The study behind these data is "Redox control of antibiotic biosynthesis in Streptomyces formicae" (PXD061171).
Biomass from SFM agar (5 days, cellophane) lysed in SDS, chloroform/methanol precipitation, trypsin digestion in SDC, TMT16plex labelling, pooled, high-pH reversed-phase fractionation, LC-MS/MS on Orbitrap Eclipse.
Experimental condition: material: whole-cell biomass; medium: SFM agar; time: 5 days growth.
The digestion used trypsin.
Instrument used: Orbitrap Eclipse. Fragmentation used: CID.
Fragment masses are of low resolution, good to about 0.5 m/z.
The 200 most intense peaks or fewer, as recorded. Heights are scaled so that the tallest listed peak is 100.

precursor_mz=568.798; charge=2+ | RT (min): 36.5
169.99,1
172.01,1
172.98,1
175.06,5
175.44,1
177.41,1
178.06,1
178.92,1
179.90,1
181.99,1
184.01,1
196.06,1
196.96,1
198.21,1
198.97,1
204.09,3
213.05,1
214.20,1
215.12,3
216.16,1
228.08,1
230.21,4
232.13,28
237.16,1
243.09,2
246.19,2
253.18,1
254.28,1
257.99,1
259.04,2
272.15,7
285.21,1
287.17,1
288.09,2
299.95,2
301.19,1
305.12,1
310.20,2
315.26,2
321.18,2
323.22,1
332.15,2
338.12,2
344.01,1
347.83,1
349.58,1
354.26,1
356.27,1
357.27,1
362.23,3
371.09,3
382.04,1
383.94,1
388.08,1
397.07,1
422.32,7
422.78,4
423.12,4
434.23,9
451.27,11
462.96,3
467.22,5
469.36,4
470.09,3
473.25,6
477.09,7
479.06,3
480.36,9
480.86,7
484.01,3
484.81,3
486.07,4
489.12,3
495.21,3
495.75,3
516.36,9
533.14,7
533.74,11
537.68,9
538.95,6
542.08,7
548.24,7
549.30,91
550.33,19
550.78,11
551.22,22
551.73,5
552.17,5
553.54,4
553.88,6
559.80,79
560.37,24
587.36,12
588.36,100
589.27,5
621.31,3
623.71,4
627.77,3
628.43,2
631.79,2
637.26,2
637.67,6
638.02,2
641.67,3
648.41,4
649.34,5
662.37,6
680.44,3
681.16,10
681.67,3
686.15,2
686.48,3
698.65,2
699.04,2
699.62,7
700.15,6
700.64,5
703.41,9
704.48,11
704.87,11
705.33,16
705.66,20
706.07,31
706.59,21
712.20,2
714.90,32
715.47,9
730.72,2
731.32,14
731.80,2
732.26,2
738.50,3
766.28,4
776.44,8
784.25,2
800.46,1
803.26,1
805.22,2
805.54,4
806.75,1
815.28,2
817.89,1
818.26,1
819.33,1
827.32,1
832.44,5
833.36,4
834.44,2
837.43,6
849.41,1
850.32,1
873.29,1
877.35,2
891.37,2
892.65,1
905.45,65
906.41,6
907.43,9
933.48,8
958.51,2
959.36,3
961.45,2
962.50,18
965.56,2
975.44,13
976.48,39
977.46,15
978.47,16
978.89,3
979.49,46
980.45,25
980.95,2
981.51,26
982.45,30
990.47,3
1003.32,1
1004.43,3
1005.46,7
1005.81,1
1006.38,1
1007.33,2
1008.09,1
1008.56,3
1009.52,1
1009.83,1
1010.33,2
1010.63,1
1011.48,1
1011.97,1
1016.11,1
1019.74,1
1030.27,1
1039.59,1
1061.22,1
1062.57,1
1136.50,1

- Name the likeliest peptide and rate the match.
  {"[TMTpro]-EDLNEGR": "strong"}

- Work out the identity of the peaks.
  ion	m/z
y(1)	175.06
y(2)	232.13
y(5)	588.36
y(6)	703.41
b(1)	434.23
b(2)	549.30
b(3)	662.37
b(4)	776.44
b(5)	905.45
b(6)	962.50
y(2)-17	215.12
precursor-18^2+	559.80
b(2) isotope	550.33
y(5) isotope	589.27
b(5) isotope	906.41

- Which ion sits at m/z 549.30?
  m/z 549.30 represents b(2), namely the first 2 residues (ED), charge 1+.

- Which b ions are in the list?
  b1, b2, b3, b4, b5 and b6.

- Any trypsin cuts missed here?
  No site was missed.